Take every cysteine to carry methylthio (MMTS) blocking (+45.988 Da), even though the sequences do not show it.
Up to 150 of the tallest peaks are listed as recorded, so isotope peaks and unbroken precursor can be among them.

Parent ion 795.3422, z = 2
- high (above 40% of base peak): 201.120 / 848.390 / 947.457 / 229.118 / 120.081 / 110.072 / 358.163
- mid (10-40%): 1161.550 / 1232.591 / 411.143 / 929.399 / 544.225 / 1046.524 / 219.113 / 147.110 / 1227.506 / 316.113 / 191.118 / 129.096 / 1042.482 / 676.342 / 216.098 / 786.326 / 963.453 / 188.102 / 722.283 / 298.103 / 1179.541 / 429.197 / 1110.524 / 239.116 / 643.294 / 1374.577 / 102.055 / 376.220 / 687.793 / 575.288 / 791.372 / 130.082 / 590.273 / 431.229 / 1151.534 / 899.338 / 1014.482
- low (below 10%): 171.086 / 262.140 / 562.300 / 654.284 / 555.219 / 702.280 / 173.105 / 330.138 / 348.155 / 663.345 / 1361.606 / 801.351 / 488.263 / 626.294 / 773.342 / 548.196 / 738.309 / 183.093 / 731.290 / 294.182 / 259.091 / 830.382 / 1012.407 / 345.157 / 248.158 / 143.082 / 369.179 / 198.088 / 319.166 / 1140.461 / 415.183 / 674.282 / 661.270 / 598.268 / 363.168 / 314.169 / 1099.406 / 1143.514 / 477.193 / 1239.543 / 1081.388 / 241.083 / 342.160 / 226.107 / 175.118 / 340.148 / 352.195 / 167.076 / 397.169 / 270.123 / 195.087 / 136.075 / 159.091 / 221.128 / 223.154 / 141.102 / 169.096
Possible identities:
* NTFSQLSELHCDK with a sodium ion in place of a proton (+21.982 Da) (unlocalised) [good, 90%]
Neutral mass: 1588.670 Da
Labelled peaks: y(1) +K (147.110), y(2) +D (262.140), y(3) +C (411.143), y(4) +H (548.196), y(5) +L (661.270), y(7) +SE(na) (899.338), y(8) +L (1012.407), y(9) +Q (1140.461), y(10) +S (1227.506), y(11) +F (1374.577), y(11)^2 (687.793), y(12)^2 +T (738.309), b(2) +NT (216.098), b(3) +F (363.168), b(8) (929.399), b(9) +L (1042.482), b(10) +H (1179.541), b(10)^2 (590.273), b(12)^2 +CD (722.283), b(2)-18 (198.088), b(3)-18 (345.157), a(2) (188.102), a(9) (1014.482), precursor-18^2 (786.326), H immonium (110.072), F immonium (120.081)

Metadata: Species: Gallus gallus. The sample: strain: specific-pathogen-free White Leghorn; material: spleen; time: 4 days post-infection. The proteins underwent trypsin digestion. Spectrometer: Q Exactive.